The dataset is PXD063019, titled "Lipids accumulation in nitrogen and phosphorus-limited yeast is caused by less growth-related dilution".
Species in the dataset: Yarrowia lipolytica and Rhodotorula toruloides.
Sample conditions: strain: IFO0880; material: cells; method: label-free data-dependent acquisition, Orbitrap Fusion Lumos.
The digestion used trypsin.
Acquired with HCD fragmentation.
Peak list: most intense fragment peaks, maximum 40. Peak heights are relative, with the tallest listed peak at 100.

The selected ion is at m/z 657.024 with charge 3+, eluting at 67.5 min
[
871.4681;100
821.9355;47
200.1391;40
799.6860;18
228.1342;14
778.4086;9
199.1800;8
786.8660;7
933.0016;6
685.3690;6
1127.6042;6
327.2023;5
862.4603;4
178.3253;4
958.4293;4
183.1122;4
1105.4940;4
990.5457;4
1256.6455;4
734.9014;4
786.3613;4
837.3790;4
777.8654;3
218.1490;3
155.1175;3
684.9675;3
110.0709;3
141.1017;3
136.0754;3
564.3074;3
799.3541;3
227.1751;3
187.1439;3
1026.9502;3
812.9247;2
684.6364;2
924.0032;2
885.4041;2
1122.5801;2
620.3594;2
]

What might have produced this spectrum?
NIVSSVLEHEQITTTVAK
Probability: 99%

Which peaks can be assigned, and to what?
110.0709 immonium H, 200.1391 a(2)+, 218.1490 y(2)+, 228.1342 b(2)+, 327.2023 b(3)+, 564.3074 y(10)++, 620.3594 y(6)+, 685.3690 y(12)++, 734.9014 y(13)++, 812.9247 y(15)-H2O++, 821.9355 y(15)++, 862.4603 y(16)-H2O++, 871.4681 y(16)++, 990.5457 y(9)+, 1127.6042 y(10)+, 1256.6455 y(11)+

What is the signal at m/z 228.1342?
The peak at m/z 228.1342 is b(2)+: the first 2 residues (NI), charge 1+.

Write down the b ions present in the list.
b2 and b3.

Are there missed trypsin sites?
Count: 0.